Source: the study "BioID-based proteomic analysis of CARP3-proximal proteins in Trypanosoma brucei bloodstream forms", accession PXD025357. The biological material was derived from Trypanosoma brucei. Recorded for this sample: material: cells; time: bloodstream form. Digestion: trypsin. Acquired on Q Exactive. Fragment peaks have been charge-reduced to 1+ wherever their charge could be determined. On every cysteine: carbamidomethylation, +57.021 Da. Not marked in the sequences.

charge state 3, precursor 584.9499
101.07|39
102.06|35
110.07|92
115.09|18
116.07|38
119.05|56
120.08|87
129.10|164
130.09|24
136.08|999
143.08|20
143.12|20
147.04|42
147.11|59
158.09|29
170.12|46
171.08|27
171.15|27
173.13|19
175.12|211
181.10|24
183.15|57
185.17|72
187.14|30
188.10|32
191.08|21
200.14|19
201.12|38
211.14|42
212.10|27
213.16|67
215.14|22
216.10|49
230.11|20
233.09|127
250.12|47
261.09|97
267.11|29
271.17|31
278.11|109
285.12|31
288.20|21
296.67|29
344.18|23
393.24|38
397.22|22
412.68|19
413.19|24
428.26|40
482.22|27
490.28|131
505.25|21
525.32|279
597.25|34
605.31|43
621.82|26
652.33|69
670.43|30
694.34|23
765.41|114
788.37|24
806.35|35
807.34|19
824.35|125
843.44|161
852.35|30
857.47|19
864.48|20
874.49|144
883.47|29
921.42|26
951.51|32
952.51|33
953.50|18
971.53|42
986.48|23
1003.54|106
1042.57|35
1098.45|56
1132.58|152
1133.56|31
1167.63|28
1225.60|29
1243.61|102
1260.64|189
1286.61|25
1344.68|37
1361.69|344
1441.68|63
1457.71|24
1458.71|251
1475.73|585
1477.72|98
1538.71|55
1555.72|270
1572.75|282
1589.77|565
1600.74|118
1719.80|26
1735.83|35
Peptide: YNNTQEELRDAMLR (confidence 0.99)
PTMs: none
Error: +1.0 ppm
Backbone bonds with an ion: 11 of 13
Protein match: Protein FAM184A/B N-terminal domain-containing protein (Tb09.211.1230, Q38E32)
Protein positions: 804-817
Protein's organism: Trypanosoma brucei
Observed mass: 1751.828 Da
Residues the ladder does not order: L8-R9, A11-M12
Fragment ions: {"Q immonium": 101.07, "E immonium": 102.06, "Y immonium": 136.08, "y1-NH3": 158.09, "y1": 175.12, "internal NT-CO": 188.10, "internal TQ-H2O": 212.10, "internal NT": 216.10, "internal TQ": 230.11, "a2": 250.12, "b2-NH3": 261.09, "b2": 278.11, "y2": 288.20, "y4": 490.28, "y5": 605.31, "y10-H2O++": 621.82, "y7-NH3": 857.47, "y7": 874.49, "y8": 1003.54, "y9": 1132.58, "y10-NH3": 1243.61, "y10": 1260.64, "y11": 1361.69, "y12-H2O": 1457.71, "y12-NH3": 1458.71, "y12": 1475.73, "y13-NH3": 1572.75, "y13": 1589.77}